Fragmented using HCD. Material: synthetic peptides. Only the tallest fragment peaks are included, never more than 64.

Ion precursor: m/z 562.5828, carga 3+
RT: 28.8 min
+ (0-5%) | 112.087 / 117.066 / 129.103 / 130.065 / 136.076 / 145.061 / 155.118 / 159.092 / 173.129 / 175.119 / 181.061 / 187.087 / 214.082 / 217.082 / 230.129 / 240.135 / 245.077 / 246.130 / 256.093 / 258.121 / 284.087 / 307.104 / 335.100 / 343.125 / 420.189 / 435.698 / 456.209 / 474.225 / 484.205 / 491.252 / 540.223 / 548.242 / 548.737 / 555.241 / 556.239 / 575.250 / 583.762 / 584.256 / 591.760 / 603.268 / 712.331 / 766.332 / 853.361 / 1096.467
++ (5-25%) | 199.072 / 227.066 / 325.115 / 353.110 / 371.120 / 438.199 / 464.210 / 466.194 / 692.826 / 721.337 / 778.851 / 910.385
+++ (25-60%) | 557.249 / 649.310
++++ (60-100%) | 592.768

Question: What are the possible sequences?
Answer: EDGSIAWGSYEC(cam)RR
Estimated probability: 99%

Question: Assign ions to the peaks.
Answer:
112.087	Imm-R-NH3
117.066	internal GS-CO
136.076	Imm-Y
145.061	internal GS
159.092	Imm-W
175.119	y1
217.082	a2
227.066	b2-H2O
245.077	b2
246.130	y3^2
284.087	b3-H2O
371.120	b4-H2O
435.698	y6^2
464.210	y7^2
474.225	y3-NH3
484.205	b5-H2O
491.252	y3
548.242	y8-H2O^2
548.737	y8-NH3^2
555.241	b6-H2O
557.249	y8^2
583.762	y9-H2O^2
584.256	y9-NH3^2
592.768	y9^2
603.268	y4-NH3
649.310	y10^2
692.826	y11^2
712.331	y12-H2O^2
721.337	y12^2
766.332	y5-NH3
778.851	y13^2
853.361	y6-NH3
910.385	y7-NH3
1096.467	y8-NH3

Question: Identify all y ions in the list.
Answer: y1, y3, y6, y7, y8, y9, y10, y11, y12 and y13.

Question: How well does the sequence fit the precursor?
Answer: The calculated m/z is 562.5827, so the error is +0.1 ppm.

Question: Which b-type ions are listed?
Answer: b2.

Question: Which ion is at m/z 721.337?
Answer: m/z 721.337 represents y12^2, namely the last 12 residues (GSIAWGSYECRR), charge 2+.